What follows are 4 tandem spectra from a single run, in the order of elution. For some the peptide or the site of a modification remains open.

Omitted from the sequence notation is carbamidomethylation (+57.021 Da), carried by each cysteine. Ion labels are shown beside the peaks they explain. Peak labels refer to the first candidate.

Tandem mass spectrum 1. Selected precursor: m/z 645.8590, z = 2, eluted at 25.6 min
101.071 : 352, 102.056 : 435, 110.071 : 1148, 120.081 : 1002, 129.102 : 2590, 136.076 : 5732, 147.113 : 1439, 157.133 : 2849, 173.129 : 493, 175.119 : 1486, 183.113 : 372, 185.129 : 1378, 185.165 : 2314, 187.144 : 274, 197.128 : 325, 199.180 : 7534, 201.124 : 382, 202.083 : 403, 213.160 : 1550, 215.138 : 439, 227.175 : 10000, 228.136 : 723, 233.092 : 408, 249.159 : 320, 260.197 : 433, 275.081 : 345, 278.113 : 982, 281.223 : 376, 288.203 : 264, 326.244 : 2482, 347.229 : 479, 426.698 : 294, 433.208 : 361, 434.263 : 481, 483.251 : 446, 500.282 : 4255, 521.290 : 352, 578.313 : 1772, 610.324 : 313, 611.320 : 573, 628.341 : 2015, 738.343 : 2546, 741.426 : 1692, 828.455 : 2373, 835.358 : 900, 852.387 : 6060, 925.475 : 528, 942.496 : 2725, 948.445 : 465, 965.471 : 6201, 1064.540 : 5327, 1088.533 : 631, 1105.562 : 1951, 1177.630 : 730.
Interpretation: unidentified

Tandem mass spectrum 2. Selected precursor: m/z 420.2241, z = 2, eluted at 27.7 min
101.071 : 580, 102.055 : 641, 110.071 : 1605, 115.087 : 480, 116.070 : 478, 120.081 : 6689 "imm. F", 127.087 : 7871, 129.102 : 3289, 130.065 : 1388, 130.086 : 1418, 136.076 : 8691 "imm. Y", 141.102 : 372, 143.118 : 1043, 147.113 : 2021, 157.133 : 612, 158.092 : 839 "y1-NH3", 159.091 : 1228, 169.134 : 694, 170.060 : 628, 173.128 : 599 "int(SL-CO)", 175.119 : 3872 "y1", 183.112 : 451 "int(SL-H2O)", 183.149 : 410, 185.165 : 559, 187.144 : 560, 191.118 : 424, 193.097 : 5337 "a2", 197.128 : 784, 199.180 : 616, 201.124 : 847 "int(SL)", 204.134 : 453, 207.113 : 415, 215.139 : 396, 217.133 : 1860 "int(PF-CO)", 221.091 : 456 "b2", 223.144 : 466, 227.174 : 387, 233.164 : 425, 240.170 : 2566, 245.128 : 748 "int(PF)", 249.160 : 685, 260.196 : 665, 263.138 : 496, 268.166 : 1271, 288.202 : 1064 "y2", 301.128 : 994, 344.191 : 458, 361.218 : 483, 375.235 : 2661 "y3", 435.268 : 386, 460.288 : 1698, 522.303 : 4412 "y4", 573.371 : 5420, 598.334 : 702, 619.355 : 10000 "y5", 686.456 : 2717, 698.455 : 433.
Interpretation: GYPFSLR
Confidence in the match: likely, 80%
Other candidates: -

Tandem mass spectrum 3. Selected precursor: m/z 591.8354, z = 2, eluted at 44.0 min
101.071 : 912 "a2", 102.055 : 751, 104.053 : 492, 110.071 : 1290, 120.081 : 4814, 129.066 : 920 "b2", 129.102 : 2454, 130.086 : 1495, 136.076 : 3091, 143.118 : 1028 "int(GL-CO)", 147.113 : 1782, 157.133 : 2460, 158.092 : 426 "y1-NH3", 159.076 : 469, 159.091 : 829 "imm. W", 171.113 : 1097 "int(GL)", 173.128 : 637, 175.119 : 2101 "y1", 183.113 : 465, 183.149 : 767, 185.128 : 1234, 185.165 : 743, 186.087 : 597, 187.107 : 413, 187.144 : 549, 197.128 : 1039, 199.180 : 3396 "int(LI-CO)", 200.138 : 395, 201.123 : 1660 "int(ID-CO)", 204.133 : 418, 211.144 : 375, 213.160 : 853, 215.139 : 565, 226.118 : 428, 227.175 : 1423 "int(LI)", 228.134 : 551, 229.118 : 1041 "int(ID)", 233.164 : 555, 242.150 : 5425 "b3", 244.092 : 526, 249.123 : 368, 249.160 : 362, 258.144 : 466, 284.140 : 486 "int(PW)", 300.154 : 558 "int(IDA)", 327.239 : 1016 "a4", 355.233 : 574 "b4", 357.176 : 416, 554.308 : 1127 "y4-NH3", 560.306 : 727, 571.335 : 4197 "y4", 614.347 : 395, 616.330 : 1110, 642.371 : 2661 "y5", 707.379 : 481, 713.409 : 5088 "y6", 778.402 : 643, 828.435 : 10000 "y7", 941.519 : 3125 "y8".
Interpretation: AGLIDAAPWIR
Confidence in the match: near certain, 98%
Other candidates: -
Modified residues: none; Backbone bonds with an ion: 7 of 10; Residues whose order the peaks leave open: A1-G2, P8-I10

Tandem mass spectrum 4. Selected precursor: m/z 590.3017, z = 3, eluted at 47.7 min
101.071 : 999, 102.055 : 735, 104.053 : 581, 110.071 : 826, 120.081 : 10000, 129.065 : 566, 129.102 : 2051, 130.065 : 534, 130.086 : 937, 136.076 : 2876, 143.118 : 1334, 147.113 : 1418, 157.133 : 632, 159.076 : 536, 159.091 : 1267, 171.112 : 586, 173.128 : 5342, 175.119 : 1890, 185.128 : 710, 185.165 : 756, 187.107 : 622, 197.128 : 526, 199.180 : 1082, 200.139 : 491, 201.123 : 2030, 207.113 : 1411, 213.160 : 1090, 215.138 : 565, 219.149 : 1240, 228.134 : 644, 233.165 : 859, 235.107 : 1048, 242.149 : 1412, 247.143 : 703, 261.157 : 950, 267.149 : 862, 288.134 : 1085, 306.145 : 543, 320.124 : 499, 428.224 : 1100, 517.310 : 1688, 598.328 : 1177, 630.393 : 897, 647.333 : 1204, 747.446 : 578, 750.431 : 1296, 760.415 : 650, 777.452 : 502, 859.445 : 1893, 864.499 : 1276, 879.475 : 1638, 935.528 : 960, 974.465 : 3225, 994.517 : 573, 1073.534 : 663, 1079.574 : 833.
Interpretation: unassigned

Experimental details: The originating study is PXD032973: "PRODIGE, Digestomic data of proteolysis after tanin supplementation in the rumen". Origin (species): Medicago x varia. The study examines how tannin supplementation affects the fate of dietary alfalfa protein along the ruminant digestive tract, using a dynamic in vitro digester under controlled conditions. Peptides and proteins released during digestion were identified by high-resolution LC-MS/MS with label-free quantitation. Proteins were proteolysed with trypsin.